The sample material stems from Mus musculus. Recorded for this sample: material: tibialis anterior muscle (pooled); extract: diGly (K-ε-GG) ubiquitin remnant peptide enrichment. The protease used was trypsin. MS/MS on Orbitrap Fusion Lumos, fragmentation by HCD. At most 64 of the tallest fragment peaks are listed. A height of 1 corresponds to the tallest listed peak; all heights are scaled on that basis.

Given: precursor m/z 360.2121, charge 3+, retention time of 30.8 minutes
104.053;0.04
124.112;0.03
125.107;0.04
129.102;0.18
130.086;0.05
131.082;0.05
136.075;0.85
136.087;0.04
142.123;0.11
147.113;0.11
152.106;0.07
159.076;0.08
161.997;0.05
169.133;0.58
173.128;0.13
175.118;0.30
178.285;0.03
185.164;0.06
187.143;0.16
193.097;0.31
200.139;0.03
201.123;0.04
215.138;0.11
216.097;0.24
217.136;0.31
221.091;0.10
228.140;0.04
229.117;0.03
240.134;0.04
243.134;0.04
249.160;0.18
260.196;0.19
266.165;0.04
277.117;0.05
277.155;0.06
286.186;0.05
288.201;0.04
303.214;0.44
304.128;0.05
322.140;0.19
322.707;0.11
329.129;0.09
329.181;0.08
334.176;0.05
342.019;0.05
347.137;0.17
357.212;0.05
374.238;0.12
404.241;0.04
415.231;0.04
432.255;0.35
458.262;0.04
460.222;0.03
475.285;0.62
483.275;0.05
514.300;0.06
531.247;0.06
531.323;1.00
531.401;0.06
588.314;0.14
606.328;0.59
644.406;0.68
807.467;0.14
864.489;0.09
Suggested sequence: LTGYIVEKR (0.35) or ITGYLVEKR (0.30) or ITGYIVEKR (0.30)
Peak assignments under the best match:
- 131.08: int(TG-CO)
- 136.08: Imm-Y
- 159.08: int(TG)
- 175.12: y1
- 187.14: a2
- 193.10: int(GY-CO)
- 201.12: int(VE-CO)
- 215.14: b2
- 221.09: int(GY)
- 229.12: int(VE)
- 249.16: int(YI-CO)
- 266.17: y4^2
- 277.16: int(YI)
- 286.19: y2-NH3
- 303.21: y2
- 304.13: int(TGY-H2O)
- 322.14: int(TGY)
- 322.71: y5^2
- 334.18: int(GYI)
- 357.21: int(VEK)
- 404.24: y6^2
- 415.23: y3-NH3
- 432.26: y3
- 483.28: y8^2
- 514.30: y4-NH3
- 531.32: y4
- 644.41: y5
- 807.47: y6
- 864.49: y7